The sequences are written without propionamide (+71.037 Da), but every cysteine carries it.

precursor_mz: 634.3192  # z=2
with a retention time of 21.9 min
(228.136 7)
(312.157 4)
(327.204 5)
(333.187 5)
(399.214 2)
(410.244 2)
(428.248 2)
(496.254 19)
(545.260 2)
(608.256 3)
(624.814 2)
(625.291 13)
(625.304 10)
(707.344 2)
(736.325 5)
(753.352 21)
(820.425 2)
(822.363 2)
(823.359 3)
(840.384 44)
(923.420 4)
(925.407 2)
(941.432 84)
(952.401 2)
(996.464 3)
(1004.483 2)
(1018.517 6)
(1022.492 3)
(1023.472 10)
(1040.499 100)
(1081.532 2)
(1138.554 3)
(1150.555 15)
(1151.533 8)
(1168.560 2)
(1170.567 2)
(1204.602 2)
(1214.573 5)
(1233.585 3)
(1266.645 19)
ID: VQVTSQEYSAR [99%]
Modifications: none
Bonds covered: 9 of 10
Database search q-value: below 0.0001
From protein: Contactin-1 (CNTN1, Q12860)
Protein positions: 857-867
Species: Homo sapiens
Neutral mass: 1266.624 Da
Explained peaks:
(228.136 7) "b2"
(312.157 4) "?"
(327.204 5) "b3"
(333.187 5) "y3"
(399.214 2) "?"
(410.244 2) "b4-18"
(428.248 2) "b4"
(496.254 19) "y4"
(545.260 2) "?"
(608.256 3) "y5-17"
(624.814 2) "?"
(625.291 13) "y5"
(625.304 10) "prec-18(2+)"
(707.344 2) "?"
(736.325 5) "y6-17"
(753.352 21) "y6"
(820.425 2) "?"
(822.363 2) "y7-18"
(823.359 3) "y7-17"
(840.384 44) "y7"
(923.420 4) "y8-18"
(925.407 2) "?"
(941.432 84) "y8"
(952.401 2) "?"
(996.464 3) "?"
(1004.483 2) "b9-18"
(1018.517 6) "?"
(1022.492 3) "b9"
(1023.472 10) "y9-17"
(1040.499 100) "y9"
(1081.532 2) "?"
(1138.554 3) "?"
(1150.555 15) "y10-18"
(1151.533 8) "y10-17"
(1168.560 2) "y10"
(1170.567 2) "?"
(1204.602 2) "?"
(1214.573 5) "?"
(1233.585 3) "?"
(1266.645 19) "?"

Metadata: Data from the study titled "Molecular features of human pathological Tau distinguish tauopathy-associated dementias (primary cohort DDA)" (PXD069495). The material is from Homo sapiens. Recorded for this sample: material: cerebral cortex; clinical group: chronic traumatic encephalopathy; extract: sarkosyl-insoluble fraction. Digestion protease: trypsin. Spectra were acquired on timsTOF Pro.